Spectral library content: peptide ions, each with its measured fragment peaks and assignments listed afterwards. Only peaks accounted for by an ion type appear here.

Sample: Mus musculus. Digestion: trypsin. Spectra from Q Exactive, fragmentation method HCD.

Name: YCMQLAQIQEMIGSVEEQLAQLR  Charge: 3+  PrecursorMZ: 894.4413
m/z:136.075 y:30 ann:immonium Y
m/z:175.118 y:46 ann:y1
m/z:258.108 y:18 ann:internal QE
m/z:260.107 y:18 ann:internal MQ
m/z:288.202 y:42 ann:y2
m/z:416.259 y:42 ann:y3
m/z:487.298 y:47 ann:y4
m/z:526.174 y:22 ann:b4
m/z:600.381 y:27 ann:y5
m/z:728.435 y:30 ann:y6
m/z:838.353 y:19 ann:b7
m/z:857.482 y:37 ann:y7
m/z:951.437 y:20 ann:b8
m/z:986.531 y:81 ann:y8
m/z:1172.621 y:24 ann:y10
m/z:1229.649 y:100 ann:y11
m/z:1322.576 y:17 ann:b11-NH3
Probability correct: 99%